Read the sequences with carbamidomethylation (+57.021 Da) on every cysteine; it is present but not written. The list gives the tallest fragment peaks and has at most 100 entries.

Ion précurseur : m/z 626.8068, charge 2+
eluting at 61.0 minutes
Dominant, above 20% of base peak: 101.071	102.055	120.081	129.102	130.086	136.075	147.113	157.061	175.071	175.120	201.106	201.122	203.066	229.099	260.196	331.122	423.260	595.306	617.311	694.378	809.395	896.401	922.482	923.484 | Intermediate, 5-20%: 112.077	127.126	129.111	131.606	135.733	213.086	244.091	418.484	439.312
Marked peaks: 147.113: y1 +K, 260.196: y2 +I, 423.260: y3 +Y, 595.306: y5 +GD, 694.378: y6 +V, 809.395: y7 +D, 922.482: y8 +L, 203.066: b2 +SD, 331.122: b3 +Q, 129.102: y1-18, 130.086: y1-17, 175.071: a2, 244.091: internal DQ, 101.071: immonium Q, 136.075: immonium Y, 923.484: y8 M+1
Assignment: SDQLDVGDYIK (prob. 0.99)
Mods: none; Chemical formula: C54H85N13O21; Calculated monoisotopic mass: 1251.5983 Da; Precursor error: +0.6 ppm; Matched intensity: 58%; Bond coverage: 8 of 10; Protein: Glutamate receptor-interacting protein 1 (GRIP1, Q9Y3R0); Measured neutral mass: 1251.599 Da; Order taken from the database: S1-D2, G7-D8

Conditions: Taxon: Homo sapiens. Recorded for this sample: strain: VCaP; material: prostate cancer cell line. Digest: trypsin. The mass spectrometer used was Q Exactive Plus, with HCD as the fragmentation method.